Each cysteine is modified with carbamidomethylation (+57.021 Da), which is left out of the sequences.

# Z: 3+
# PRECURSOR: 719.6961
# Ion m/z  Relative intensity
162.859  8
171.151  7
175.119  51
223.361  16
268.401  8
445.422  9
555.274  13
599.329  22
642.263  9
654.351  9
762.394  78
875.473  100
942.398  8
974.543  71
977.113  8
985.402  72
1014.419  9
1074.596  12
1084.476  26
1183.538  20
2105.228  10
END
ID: (carb)-FHGQEVEDVVVLYSHTVR - 0.35
Annotation: 175.119 y1 | 599.329 y5 | 762.394 y6 | 875.473 y7 | 974.543 y8 | 642.263 b5 | 985.402 b8 | 1084.476 b9 | 1183.538 b10

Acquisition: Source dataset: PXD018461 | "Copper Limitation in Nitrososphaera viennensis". organism=Nitrososphaera viennensis EN76. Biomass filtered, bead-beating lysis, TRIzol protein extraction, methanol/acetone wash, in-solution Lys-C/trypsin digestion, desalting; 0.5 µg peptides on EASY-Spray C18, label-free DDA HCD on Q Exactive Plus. Sample details: strain: EN76; material: cells; treatment: copper limitation (TETA chelator); time: 13 days; extract: TRIzol protein extract. Digestion of the proteins employed trypsin. The data come from Q Exactive Plus. The peak lists were processed by MaxQuant, which moves fragments of known charge to their 1+ m/z.